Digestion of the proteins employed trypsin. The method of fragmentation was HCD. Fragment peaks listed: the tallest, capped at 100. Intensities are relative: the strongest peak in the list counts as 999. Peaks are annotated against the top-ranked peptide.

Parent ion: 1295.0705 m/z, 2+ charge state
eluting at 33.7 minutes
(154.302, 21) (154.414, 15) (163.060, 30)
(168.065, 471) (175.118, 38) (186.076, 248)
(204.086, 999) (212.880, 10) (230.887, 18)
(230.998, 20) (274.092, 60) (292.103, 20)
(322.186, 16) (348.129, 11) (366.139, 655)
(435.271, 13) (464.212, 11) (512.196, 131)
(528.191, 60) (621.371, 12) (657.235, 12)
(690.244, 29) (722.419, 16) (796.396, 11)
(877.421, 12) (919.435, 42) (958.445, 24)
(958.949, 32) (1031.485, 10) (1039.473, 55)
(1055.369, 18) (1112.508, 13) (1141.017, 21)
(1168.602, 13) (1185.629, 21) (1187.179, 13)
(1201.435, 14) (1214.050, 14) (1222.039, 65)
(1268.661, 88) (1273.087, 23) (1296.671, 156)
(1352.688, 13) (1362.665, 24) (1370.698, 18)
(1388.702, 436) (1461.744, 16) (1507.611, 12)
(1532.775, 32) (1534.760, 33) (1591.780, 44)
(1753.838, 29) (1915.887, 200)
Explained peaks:
ox HexNAc: 204.086
ox HexHexNAc: 366.139
ox HexNAc-2H2O: 168.065
Y1: 1388.702
ox HexNAc-H2O: 186.076
Y4: 1915.887
ox HexHexNAcFuc: 512.196
ox Hex2HexNAc: 528.191
Y5^2+: 1039.473
Y2: 1591.780
y_1: 175.118
Y1+Fuc: 1534.760
Y4^2+ isotope: 958.949
Y3: 1753.838
Y4^2+: 958.445
Y0: 1185.629
y_2: 322.186
y_6: 722.419
y_3: 435.271
y_5: 621.371
Y3^2+: 877.421
b_4: 464.212
Y2^2+: 796.396
Peptide: SYNVTSVLFR, glycosylated (about 1404 Da of glycan, composition uncertain)
Certainty: 90%
Observed mass: 2588.126 Da